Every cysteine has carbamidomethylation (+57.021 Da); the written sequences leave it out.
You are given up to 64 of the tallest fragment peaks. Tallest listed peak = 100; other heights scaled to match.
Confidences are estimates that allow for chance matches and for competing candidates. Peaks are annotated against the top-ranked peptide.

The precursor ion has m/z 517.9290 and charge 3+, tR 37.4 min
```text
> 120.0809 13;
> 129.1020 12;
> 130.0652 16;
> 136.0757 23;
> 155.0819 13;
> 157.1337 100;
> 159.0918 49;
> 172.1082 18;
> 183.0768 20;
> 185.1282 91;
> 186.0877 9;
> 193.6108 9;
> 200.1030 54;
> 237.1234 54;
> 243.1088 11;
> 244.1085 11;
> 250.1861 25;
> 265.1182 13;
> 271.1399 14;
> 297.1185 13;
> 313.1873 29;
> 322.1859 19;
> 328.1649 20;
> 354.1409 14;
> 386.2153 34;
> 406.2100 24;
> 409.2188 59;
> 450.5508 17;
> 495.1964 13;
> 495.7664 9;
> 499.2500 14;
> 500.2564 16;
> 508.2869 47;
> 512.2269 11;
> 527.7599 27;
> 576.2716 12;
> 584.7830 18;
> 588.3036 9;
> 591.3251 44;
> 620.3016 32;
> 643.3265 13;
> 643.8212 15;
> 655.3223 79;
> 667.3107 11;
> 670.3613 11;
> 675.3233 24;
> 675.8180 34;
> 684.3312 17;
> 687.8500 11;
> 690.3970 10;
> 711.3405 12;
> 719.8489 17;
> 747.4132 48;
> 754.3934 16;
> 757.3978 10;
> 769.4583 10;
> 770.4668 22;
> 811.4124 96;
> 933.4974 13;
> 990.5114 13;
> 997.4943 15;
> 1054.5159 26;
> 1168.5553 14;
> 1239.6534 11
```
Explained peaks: 322.19 is y2 +HR[Label:13C(6)15N(4)], 409.22 is y3 +S, 508.29 is y4 +V, 655.32 is y5 +M[Oxidation], 328.16 is y5^2+, 754.39 is y6 +V, 811.41 is y7 +G, 406.21 is y7^2+, 997.49 is y8 +W, 499.25 is y8^2+, 1054.52 is y9 +G, 527.76 is y9^2+, 1168.56 is y10 +N, 584.78 is y10^2+, 620.30 is y11^2+ +A, 719.85 is y13^2+ +AQ, 185.13 is b2 +LA, 313.19 is b3 +Q, 684.33 is b13^2+, 591.33 is y5-CH4SO, 690.40 is y6-CH4SO, 747.41 is y7-CH4SO, 933.50 is y8-CH4SO, 990.51 is y9-CH4SO, 495.77 is y9-CH4SO^2+, 576.27 is y10-NH3^2+, 588.30 is y11-CH4SO^2+, 687.85 is y13-CH4SO^2+, 711.34 is y13-NH3^2+, 675.32 is b13-H2O^2+, 675.82 is b13-NH3^2+, 157.13 is a2, 172.11 is AQ-CO internal, 186.09 is AN internal, 200.10 is AQ internal, 243.11 is ANG internal, 244.11 is GW internal, 271.14 is AQA internal, 159.09 is immonium W
Peptide: LAQANGWGVM[Oxidation]VSHR[Label:13C(6)15N(4)] - high, 99%
Mods: oxidation on M10 and a heavy SILAC label on R14
Elemental formula: C60[13C]6H104N18[15N]4O19S
Calculated monoisotopic mass: 1550.7651 Da
Matched intensity: 74%
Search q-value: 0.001
Source protein: Alpha-enolase (ENO1, P06733)

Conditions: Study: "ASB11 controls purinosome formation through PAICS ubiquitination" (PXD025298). The sample was prepared from Homo sapiens. Sample conditions: material: kidney cells; treatment: proteasome inhibitor MG132; dose: 1 mM; time: 16 hours; medium: SILAC DMEM with 10% dialyzed fetal bovine serum; extract: K-ε-GG ubiquitin remnant peptide enrichment; method: SILAC (heavy Arg10/Lys6 vs light), Orbitrap Elite; silac mix: ASB11 overexpression (heavy) vs empty vector (light). Protease used: trypsin. These are HCD spectra.